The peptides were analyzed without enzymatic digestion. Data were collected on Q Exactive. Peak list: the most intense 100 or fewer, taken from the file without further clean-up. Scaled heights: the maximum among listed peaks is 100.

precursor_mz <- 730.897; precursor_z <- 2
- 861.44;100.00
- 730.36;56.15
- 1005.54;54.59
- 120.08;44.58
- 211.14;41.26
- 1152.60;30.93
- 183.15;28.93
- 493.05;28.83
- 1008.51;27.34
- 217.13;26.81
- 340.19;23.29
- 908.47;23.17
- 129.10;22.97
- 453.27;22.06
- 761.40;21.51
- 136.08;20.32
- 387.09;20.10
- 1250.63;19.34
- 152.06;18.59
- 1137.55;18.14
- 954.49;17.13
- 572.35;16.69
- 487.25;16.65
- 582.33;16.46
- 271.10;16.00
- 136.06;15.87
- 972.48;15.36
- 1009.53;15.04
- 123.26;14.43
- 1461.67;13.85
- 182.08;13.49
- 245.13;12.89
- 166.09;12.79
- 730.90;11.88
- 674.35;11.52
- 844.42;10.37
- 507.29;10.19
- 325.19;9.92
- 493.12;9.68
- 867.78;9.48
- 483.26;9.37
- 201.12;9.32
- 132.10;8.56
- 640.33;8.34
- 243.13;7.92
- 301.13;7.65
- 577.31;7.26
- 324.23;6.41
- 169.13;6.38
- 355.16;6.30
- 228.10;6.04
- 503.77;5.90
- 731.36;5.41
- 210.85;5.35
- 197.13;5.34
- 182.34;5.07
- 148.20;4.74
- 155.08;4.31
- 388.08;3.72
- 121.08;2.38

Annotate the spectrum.
y1 +F (166.09); y4 +KVN (507.29); y8 (861.44); y9 +F (1008.51); y10 +E (1137.55); y11 +L (1250.63); y12^2 +P (674.35); b2 +LP (211.14); b3 +L (324.23); b4 +E (453.27); b9 (954.49); y8-NH3 (844.42); b5-H2O (582.33); a2 (183.15); internal-FP-CO (217.13); internal-LE (243.13); internal-FP (245.13); internal-PLE (340.19); internal-PAGEK (483.26); internal-PLEF (487.25); immonium F (120.08); immonium F isotope (121.08); y9 isotope (1009.53)

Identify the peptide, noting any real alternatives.
- LPLEFPAGEKVNF [0.99]

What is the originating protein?
SLAM family member 6 (SLAMF6, Q96DU3), residues 40 to 52.

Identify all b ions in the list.
b2, b3, b4 and b9.

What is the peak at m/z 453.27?
At m/z 453.27 the ion is b4, which denotes the first 4 residues (LPLE), charge 1+.

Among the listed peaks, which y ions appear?
y1, y4, y8, y9, y10, y11 and y12.